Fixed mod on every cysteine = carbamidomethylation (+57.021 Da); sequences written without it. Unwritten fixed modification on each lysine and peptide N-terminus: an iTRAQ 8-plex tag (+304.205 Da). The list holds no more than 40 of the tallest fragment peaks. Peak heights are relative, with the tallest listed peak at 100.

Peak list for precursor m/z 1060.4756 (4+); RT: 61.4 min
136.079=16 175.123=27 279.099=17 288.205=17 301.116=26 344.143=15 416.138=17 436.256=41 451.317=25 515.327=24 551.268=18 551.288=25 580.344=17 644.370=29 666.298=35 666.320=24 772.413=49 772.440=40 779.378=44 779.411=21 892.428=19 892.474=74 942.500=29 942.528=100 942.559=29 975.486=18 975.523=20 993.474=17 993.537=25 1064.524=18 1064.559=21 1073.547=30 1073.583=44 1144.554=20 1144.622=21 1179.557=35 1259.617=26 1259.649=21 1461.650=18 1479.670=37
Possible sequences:
#1 MN(deam)DLLTADGQDFFTSYDEVYDSFDAMGLQENLLR - 90%
PTMs: deamidation on N2
Calculated monoisotopic mass: 4237.9291 Da
Cleavages seen: 16 of 33
Order not shown by the fragments: D8-D11, F12-F23, G27-L28, N31-L32, L33-R34
What each peak is:
y2 288.205
y4 515.327
y5 644.370
y6 772.440
y8 942.528
y9 1073.583
y10 1144.622
y11 1259.649
b1 436.256
b2 551.288
b3 666.298
b4 779.378
b5 892.474
b6 993.537
b7 1064.559
b11 1479.670
b6-H2O 975.523
internal YD 279.099
internal DGQ 301.116
internal N(deam)DL 344.143
Imm-Y 136.079

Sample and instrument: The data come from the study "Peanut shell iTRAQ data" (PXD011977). Taxonomy: Arachis hypogaea. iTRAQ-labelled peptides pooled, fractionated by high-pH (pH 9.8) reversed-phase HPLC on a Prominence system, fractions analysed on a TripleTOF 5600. Sample details: run type: fraction series; material: shell; extract: high-pH reversed-phase peptide fraction; itraq channels: mixed treatment conditions. Protease for the digest: trypsin. Tandem mass spectra were obtained on TripleTOF 5600.